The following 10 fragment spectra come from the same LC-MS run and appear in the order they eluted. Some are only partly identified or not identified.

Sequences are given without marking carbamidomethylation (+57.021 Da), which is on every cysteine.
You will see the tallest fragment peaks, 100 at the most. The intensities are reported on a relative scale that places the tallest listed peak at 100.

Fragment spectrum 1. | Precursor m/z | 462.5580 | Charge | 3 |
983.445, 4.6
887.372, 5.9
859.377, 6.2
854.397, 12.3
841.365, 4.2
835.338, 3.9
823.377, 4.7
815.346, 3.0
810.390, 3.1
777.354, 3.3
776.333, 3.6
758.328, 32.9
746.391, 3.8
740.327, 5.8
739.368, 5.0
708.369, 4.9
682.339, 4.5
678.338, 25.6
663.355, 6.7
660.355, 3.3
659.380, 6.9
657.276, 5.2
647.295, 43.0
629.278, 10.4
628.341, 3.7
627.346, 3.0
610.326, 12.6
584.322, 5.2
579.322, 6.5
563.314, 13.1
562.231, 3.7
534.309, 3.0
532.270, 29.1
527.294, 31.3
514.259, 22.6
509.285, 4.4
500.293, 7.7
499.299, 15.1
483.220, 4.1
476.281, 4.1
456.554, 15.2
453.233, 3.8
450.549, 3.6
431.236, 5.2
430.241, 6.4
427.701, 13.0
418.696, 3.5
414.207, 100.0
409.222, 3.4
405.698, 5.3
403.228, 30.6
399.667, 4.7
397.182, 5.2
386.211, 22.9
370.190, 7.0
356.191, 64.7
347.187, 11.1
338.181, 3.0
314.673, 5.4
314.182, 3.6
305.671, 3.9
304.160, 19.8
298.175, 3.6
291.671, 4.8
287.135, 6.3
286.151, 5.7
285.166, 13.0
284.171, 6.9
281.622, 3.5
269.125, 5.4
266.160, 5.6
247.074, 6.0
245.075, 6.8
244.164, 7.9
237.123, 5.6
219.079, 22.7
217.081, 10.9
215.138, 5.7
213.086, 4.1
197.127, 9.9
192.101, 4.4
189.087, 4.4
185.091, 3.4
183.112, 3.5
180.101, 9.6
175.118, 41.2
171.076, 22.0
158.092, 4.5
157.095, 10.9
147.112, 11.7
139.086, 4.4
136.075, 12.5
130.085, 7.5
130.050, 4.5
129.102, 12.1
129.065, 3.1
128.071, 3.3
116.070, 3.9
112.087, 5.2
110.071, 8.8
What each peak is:
- 175.118: y1
- 304.160: y2
- 403.228: y3
- 532.270: y4
- 647.295: y5
- 758.328: y6
- 859.377: y7
- 285.166: b3
- 414.207: b4
- 527.294: b5
- 628.341: b6
- 314.673: b6++
- 739.368: b7
- 370.190: b7++
- 854.397: b8
- 427.701: b8++
- 983.445: b9
- 158.092: y1-NH3
- 286.151: y2-H2O
- 287.135: y2-NH3
- 514.259: y4-H2O
- 740.327: y6-H2O
- 841.365: y7-H2O
- 397.182: b4-NH3
- 509.285: b5-H2O
- 610.326: b6-H2O
- 305.671: b6-H2O++
- 418.696: b8-H2O++
- 483.220: b9-H2O++
- 386.211: a4
- 499.299: a5
- 456.554: precursor-H2O+++
- 129.065: int(AG)
- 185.091: int(TE[Dehydrated]-CO)
- 197.127: int(LT-H2O)
- 213.086: int(TE[Dehydrated])
- 215.138: int(LT)
- 217.081: int(DE-CO)
- 245.075: int(DE)
- 112.087: R-NH3 immonium
Possible identities: {"RAGELTE[Dehydrated]DEVER": "strong, 85%"}
PTMs: dehydration on E7
Monoisotopic mass: 1384.6583 Da
Backbone bonds with an ion: 9 of 11
Organism: Homo sapiens

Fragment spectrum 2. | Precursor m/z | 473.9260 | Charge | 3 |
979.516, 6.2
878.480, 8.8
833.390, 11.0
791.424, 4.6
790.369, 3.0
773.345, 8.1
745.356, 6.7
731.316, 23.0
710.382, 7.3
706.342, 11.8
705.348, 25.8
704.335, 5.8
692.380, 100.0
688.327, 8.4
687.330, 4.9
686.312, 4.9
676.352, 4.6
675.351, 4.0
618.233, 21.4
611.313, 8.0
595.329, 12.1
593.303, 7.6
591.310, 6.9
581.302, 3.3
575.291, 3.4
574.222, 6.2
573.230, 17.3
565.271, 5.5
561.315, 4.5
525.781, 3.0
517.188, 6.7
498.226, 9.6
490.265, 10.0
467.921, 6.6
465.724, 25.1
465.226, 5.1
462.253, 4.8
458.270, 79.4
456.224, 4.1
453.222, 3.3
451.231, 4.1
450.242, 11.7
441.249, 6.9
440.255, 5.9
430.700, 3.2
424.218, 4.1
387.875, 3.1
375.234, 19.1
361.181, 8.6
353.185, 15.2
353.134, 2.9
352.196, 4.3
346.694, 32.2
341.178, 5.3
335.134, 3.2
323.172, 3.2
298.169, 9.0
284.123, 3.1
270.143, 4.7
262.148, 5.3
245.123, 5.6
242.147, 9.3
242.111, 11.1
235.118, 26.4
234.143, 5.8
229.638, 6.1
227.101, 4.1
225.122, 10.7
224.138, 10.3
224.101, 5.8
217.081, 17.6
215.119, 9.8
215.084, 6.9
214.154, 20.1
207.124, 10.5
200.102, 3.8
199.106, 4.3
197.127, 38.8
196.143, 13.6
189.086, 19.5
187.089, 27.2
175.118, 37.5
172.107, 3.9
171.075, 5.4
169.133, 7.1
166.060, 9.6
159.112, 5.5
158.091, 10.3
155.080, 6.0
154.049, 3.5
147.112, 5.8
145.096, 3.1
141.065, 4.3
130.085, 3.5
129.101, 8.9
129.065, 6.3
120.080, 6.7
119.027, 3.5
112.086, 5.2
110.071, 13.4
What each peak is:
- 175.118: y1
- 262.148: y2
- 458.270: y4
- 229.638: y4++
- 595.329: y5
- 298.169: y5++
- 692.380: y6
- 346.694: y6++
- 878.480: y8
- 979.516: y9
- 490.265: y9++
- 525.781: y10++
- 242.147: b2
- 441.249: b4
- 158.091: y1-NH3
- 245.123: y2-NH3
- 172.107: y3-H2O++
- 440.255: y4-H2O
- 675.351: y6-NH3
- 581.302: y11-NH3++
- 224.138: b2-H2O
- 225.122: b2-NH3
- 352.196: b3-H2O
- 353.185: b3-NH3
- 424.218: b4-NH3
- 611.313: b6-H2O
- 710.382: b7-H2O
- 214.154: a2
- 467.921: precursor-H2O+++
- 169.133: int(VP-CO)
- 171.075: int(TS-H2O)
- 189.086: int(TS)
- 197.127: int(VP)
- 200.102: int(QA)
- 207.124: int(PH-CO)
- 235.118: int(PH)
- 110.071: H immonium
- 112.086: R-NH3 immonium
Possible identities: {"QLQATSVPHPVSR": "very strong, 99%"}
PTMs: none
Monoisotopic mass: 1418.7630 Da
Backbone bonds with an ion: 9 of 12
Organism: Homo sapiens

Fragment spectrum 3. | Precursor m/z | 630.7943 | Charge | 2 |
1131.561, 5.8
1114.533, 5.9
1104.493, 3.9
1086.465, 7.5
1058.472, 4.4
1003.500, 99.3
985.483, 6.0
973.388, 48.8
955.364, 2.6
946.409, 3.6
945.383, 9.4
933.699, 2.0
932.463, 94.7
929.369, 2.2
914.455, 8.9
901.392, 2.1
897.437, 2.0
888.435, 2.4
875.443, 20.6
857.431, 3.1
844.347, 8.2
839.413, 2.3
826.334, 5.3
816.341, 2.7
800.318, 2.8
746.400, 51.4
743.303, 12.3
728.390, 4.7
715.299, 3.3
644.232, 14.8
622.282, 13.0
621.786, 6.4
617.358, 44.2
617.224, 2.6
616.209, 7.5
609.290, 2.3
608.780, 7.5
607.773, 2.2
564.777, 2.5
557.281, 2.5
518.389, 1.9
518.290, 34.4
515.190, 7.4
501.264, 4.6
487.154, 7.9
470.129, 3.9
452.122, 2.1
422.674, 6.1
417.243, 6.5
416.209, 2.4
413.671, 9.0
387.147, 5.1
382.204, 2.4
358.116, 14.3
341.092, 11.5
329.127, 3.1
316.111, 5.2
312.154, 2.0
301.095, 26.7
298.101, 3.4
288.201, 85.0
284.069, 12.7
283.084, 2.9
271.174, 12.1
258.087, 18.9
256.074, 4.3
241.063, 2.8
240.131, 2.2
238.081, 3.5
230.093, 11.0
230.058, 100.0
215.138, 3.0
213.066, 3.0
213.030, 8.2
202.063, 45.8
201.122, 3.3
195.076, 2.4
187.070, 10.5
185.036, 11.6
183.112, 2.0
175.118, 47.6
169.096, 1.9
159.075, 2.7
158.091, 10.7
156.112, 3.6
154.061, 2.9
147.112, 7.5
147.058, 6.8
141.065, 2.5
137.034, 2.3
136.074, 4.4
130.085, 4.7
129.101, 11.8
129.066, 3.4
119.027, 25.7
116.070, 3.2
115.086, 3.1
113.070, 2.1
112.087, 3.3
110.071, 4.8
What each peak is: -
Possible identities: unknown

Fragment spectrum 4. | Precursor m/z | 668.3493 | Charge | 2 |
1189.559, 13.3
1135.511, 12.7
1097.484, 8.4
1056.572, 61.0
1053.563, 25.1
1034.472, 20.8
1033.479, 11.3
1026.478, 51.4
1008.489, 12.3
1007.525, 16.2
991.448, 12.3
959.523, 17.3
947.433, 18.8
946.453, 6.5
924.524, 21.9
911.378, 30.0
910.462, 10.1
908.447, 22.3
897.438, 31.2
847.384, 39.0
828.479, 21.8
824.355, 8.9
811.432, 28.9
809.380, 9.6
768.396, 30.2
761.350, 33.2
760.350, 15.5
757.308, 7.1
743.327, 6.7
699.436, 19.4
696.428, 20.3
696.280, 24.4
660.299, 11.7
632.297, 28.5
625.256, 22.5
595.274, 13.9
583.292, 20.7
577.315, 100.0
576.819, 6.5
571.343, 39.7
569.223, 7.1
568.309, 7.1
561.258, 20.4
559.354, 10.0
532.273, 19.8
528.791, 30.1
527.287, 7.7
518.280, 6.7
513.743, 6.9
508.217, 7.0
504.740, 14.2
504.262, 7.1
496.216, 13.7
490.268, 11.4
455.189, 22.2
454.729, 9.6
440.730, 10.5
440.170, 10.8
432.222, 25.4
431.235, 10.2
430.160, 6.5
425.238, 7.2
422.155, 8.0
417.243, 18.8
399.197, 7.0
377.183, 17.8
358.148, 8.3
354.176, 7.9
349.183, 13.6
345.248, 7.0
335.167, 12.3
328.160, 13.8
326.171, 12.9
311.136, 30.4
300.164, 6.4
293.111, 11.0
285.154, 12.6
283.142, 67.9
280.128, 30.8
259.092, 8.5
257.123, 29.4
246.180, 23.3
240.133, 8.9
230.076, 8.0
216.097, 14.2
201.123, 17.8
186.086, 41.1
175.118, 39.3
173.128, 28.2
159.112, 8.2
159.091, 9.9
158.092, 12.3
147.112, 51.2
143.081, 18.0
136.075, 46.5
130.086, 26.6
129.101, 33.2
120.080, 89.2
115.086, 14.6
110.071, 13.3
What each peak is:
- 147.112: y1
- 246.180: y2
- 345.248: y3
- 571.343: y5
- 699.436: y6
- 828.479: y7
- 959.523: y8
- 1056.572: y9
- 528.791: y9++
- 577.315: y10++
- 280.128: b3
- 377.183: b4
- 508.217: b5
- 991.448: b9
- 129.101: y1-H2O
- 130.086: y1-NH3
- 568.309: y10-H2O++
- 349.183: a4
- 326.171: int(PEV)
- 425.238: int(PEVV)
- 583.292: int(PPMEK)
Possible identities: {"[Glu->pyro-Glu]-EAPPMEKPEVVK": "moderate, 75%"}

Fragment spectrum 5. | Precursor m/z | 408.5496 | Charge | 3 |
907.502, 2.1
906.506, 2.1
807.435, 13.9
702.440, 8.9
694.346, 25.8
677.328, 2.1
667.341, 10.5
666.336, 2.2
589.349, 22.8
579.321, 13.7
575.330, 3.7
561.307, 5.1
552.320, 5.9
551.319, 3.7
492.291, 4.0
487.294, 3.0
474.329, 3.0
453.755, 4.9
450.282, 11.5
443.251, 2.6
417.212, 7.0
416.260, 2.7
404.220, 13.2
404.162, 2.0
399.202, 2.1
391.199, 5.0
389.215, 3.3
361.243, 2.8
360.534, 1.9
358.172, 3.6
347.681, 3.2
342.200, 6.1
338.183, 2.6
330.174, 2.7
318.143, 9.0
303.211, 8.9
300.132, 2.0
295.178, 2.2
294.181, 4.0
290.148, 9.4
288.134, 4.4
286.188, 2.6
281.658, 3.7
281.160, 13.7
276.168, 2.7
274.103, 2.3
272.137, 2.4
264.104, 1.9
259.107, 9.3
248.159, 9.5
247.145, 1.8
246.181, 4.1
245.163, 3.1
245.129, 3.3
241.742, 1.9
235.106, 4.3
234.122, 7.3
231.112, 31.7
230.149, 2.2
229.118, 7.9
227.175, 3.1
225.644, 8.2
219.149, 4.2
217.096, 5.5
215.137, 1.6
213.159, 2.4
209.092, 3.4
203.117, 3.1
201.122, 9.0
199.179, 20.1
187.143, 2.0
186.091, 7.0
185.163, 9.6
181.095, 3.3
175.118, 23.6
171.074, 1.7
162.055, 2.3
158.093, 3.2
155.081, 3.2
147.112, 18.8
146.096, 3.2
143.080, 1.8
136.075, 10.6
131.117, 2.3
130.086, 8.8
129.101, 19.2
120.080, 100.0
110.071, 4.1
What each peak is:
- 175.118: y1
- 303.211: y2
- 450.282: y3
- 225.644: y3++
- 579.321: y4
- 694.346: y5
- 347.681: y5++
- 807.435: y6
- 404.220: y6++
- 906.506: y7
- 453.755: y7++
- 171.074: b2
- 318.143: b3
- 417.212: b4
- 158.093: y1-NH3
- 286.188: y2-NH3
- 561.307: y4-H2O
- 281.160: y4-H2O++
- 281.658: y4-NH3++
- 677.328: y5-NH3
- 300.132: b3-H2O
- 399.202: b4-H2O
- 143.080: a2
- 290.148: a3
- 389.215: a4
- 185.163: int(VL-CO)
- 201.122: int(LD-CO)
- 203.117: int(T[Dehydrated]F-CO)
- 213.159: int(VL)
- 219.149: int(FV-CO)
- 229.118: int(LD)
- 231.112: int(T[Dehydrated]F)
- 247.145: int(FV)
- 276.168: int(FK)
- 120.080: F immonium
- 907.502: y7 isotope
Possible identities: {"ST[Dehydrated]FVLDEFKR": "weak, 50%", "S[Dehydrated]TFVLDEFKR": "weak, 40%"}
Organism: Homo sapiens

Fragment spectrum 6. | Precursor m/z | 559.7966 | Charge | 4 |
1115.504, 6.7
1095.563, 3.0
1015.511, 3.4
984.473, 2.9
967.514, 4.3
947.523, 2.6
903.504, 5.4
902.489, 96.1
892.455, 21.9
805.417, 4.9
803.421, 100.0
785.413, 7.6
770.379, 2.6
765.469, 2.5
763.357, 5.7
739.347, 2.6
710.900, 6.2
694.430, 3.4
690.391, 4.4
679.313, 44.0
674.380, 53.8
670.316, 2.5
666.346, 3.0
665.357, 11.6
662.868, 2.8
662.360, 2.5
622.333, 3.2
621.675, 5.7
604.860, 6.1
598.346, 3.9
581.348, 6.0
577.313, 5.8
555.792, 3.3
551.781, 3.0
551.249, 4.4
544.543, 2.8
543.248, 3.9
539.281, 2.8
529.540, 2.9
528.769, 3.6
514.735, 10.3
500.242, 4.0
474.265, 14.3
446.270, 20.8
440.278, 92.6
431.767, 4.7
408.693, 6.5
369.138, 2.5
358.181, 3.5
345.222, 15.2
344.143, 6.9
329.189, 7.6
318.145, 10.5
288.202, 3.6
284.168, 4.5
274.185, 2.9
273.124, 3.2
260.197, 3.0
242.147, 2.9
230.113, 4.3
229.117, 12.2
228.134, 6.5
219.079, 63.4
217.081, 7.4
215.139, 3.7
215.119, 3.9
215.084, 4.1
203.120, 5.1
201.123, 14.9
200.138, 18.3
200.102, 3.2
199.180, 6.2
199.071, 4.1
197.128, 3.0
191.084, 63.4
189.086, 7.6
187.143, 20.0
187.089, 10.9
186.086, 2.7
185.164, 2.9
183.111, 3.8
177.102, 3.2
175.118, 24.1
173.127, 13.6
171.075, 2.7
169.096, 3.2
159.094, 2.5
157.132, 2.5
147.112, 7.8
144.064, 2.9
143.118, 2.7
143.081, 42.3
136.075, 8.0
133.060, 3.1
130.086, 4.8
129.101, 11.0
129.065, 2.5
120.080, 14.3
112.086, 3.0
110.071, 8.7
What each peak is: -
Possible identities: none found

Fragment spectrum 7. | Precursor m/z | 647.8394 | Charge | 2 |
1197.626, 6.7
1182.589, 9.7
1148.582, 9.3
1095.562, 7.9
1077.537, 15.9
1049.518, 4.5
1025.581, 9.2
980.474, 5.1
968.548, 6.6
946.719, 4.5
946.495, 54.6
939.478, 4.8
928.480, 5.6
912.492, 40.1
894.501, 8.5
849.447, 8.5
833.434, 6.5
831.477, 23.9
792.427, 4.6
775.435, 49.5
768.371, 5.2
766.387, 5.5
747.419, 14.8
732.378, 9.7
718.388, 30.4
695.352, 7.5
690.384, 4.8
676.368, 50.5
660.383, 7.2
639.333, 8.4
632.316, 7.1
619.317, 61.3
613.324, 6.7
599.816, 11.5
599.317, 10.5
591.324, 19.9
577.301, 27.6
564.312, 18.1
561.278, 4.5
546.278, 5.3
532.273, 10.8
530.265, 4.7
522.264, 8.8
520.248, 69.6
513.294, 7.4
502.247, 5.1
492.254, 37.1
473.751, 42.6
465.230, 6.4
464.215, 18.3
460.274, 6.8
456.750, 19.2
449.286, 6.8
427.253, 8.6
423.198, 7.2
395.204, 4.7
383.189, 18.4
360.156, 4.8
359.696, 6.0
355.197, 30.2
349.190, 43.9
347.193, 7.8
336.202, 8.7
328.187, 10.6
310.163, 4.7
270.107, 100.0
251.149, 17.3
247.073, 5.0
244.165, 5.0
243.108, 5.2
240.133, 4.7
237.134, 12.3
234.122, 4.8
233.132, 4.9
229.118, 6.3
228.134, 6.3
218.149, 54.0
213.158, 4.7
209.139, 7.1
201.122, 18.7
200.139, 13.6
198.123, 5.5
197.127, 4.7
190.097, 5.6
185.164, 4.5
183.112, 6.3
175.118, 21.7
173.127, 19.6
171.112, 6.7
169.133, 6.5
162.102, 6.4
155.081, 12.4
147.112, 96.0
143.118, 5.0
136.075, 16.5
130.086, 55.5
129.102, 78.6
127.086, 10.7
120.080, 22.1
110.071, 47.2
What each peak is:
- 147.112: y1
- 218.149: y2
- 349.190: y3
- 464.215: y4
- 577.301: y5
- 676.368: y6
- 775.435: y7
- 912.492: y8
- 456.750: y8++
- 1025.581: y9
- 513.294: y9++
- 1197.626: y11
- 599.317: y11++
- 155.081: b2
- 270.107: b3
- 383.189: b4
- 520.248: b5
- 619.317: b6
- 310.163: b6++
- 718.388: b7
- 359.696: b7++
- 831.477: b8
- 946.495: b9
- 473.751: b9++
- 1077.537: b10
- 1148.582: b11
- 129.102: y1-H2O
- 130.086: y1-NH3
- 200.139: y2-H2O
- 201.122: y2-NH3
- 928.480: b9-H2O
- 530.265: b10-H2O++
- 127.086: a2
- 355.197: a4
- 492.254: a5
- 591.324: a6
- 639.333: precursor-NH3++
- 185.164: int(VL-CO)
- 209.139: int(HV-CO)
- 213.158: int(VL)
- 229.118: int(DL)
- 237.134: int(HV)
- 247.073: int(DM)
- 251.149: int(LH)
- 328.187: int(VLD)
- 336.202: int(HVV)
- 360.156: int(LDM)
- 423.198: int(GDLH)
- 427.253: int(VVLD)
- 449.286: int(LHVV)
- 110.071: H immonium
- 599.816: y11++ isotope
Possible identities: {"PGDLHVVLDMAK": "very strong, 99%"}
PTMs: none
Monoisotopic mass: 1293.6751 Da
Backbone bonds with an ion: 11 of 11
Organism: Homo sapiens

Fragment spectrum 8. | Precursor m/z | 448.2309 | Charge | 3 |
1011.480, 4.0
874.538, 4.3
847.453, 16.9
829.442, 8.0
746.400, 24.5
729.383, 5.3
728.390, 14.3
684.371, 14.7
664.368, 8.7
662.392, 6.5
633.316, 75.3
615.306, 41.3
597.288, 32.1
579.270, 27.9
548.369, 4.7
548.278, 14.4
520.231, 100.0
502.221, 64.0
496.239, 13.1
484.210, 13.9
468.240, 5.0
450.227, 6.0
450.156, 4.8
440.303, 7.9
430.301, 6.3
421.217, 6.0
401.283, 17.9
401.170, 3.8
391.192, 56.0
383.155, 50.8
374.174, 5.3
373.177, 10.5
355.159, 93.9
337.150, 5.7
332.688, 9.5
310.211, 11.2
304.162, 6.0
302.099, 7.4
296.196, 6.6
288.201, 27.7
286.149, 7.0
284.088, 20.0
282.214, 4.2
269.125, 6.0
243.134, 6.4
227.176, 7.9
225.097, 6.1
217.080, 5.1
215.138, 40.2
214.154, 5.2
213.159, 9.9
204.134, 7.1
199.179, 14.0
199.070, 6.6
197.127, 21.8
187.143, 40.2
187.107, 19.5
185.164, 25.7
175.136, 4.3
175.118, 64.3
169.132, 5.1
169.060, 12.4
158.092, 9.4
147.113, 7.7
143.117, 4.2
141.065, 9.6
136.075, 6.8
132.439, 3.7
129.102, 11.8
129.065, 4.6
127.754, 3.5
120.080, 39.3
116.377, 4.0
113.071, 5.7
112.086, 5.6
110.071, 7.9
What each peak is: -
Possible identities: not identified

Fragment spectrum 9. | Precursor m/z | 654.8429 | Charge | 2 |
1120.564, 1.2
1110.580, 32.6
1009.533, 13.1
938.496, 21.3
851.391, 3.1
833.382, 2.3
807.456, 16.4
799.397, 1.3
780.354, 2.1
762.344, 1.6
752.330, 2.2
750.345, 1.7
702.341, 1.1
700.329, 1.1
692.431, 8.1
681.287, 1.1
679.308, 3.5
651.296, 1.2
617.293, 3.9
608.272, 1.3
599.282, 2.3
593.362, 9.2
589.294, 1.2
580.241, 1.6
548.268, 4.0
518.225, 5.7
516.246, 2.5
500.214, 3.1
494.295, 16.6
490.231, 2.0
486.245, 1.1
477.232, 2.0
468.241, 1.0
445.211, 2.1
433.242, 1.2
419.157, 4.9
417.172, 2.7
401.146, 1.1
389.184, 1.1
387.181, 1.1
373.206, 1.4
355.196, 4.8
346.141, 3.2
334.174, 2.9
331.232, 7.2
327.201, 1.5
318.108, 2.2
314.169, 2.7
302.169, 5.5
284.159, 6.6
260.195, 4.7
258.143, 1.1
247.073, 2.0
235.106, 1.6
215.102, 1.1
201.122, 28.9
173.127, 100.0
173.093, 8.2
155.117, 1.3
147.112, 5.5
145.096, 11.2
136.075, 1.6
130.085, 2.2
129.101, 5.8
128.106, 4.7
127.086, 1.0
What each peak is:
- 147.112: y1
- 260.195: y2
- 331.232: y3
- 494.295: y4
- 593.362: y5
- 692.431: y6
- 201.122: b2
- 302.169: b3
- 373.206: b4
- 129.101: y1-H2O
- 130.085: y1-NH3
- 284.159: b3-H2O
- 355.196: b4-H2O
- 173.127: a2
- 235.106: int(YA)
- 334.174: int(VYA)
- 433.242: int(VVYA)
- 136.075: Y immonium
Possible identities: {"TVTAM[Oxidation]D[Dehydrated]VVYALK": "moderate, 70%", "TVT[Dehydrated]AM[Oxidation]DVVYALK": "very weak, 10%"}
Organism: Homo sapiens

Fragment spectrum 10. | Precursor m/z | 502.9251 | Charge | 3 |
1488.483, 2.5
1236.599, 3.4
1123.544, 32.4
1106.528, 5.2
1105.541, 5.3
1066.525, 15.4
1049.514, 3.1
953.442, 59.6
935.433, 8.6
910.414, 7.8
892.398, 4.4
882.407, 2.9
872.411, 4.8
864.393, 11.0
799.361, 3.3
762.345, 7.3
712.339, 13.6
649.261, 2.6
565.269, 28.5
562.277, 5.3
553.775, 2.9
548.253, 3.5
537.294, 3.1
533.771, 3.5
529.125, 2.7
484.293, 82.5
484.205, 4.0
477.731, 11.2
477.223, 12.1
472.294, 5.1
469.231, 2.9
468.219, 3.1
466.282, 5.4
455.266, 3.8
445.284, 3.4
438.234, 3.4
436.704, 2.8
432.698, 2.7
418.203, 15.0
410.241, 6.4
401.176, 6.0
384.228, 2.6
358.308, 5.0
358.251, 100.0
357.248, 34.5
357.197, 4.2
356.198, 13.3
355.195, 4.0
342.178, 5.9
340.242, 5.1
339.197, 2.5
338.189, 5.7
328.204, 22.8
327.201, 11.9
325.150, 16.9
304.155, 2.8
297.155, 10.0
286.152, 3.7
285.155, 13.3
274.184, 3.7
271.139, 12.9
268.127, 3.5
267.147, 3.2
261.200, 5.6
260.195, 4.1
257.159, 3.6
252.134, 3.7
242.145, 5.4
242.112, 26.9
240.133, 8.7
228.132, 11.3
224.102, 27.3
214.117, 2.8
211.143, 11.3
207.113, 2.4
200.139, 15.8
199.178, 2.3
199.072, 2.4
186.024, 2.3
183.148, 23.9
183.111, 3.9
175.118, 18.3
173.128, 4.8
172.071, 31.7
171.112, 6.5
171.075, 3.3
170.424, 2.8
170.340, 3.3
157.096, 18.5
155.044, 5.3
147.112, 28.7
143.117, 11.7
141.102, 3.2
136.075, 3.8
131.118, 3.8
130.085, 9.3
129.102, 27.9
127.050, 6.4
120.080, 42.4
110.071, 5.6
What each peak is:
- 175.118: y1
- 304.155: y2
- 418.203: y3
- 565.269: y4
- 712.339: y5
- 799.361: y6
- 882.407: y7
- 953.442: y8
- 477.223: y8++
- 1066.525: y9
- 533.771: y9++
- 1123.544: y10
- 562.277: y10++
- 157.096: b2
- 271.139: b3
- 384.228: b4
- 286.152: y2-H2O
- 401.176: y3-NH3
- 864.393: y7-H2O
- 432.698: y7-H2O++
- 935.433: y8-H2O
- 468.219: y8-H2O++
- 1049.514: y9-NH3
- 1105.541: y10-H2O
- 1106.528: y10-NH3
- 537.294: b6-NH3
- 129.102: a2
- 224.102: int(AT[Dehydrated]S-H2O)
- 242.112: int(AT[Dehydrated]S)
- 285.155: int(GNL)
- 342.178: int(GNLG)
- 355.195: int(LAT[Dehydrated]S)
- 120.080: F immonium
Possible identities: {"VGNLGLAT[Dehydrated]SFFNER": "moderate, 80%", "VGNLGLATS[Dehydrated]FFNER": "very weak, 10%"}
Organism: Homo sapiens

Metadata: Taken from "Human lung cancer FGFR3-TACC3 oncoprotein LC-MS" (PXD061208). Sample from Homo sapiens. Conditions of this sample: strain: A549; material: cell lysate immunoprecipitate; genotype: FGFR3 overexpression; extract: anti-FLAG immunoprecipitation. Digestion was done with trypsin. The measurements used Orbitrap Exploris 480 as the mass spectrometer and HCD for fragmentation.